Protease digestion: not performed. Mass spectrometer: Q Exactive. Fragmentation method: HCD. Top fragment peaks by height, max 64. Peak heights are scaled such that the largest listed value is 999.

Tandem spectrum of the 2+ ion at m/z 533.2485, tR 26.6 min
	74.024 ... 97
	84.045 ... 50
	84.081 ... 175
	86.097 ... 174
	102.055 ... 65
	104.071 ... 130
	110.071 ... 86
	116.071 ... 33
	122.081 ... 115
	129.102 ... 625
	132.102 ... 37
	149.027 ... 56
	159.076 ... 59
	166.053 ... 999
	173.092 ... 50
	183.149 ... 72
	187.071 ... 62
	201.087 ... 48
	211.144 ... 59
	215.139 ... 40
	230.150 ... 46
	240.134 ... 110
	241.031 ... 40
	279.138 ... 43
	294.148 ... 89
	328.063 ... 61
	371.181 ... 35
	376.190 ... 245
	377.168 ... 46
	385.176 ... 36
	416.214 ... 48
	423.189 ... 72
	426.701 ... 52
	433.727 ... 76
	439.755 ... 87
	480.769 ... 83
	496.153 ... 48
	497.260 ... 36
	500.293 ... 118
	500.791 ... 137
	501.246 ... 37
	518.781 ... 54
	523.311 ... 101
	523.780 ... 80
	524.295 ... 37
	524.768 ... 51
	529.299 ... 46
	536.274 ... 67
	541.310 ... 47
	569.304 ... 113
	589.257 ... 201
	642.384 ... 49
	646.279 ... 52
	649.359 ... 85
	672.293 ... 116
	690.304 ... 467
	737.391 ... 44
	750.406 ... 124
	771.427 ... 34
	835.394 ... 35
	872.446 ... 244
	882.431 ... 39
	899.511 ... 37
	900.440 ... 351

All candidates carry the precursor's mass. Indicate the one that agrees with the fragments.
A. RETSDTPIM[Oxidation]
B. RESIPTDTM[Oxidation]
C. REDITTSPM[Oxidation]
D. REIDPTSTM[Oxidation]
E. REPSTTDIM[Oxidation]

Select A (RETSDTPIM[Oxidation]). The matched b and y ions number 6 for A, 2 for B, 2 for C, 2 for D and 3 for E.

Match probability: 98%
Peak labels: y1 = 166.053, b6 = 690.304, b8 = 900.440, y3 = 376.190, a8 = 872.446, b5 = 589.257, Imm-L/I = 86.097, b6-H2O = 672.293, Imm-E = 102.055, Imm-E-H2O = 84.045, y2 = 279.138, y2-CH4SO = 215.139, b8-H2O = 882.431, prec-CH4SO++ = 501.246, b7-H2O++ = 385.176
Further peaks fit a co-eluting peptide: GEKTLIEKM[Oxidation] (2+, m/z 532.79): b2 = 187.071, y2 = 294.148, b4 = 416.214, y3 = 423.189, b5 = 529.299, y4 = 536.274, b6 = 642.384, y5 = 649.359, y6 = 750.406, b7 = 771.427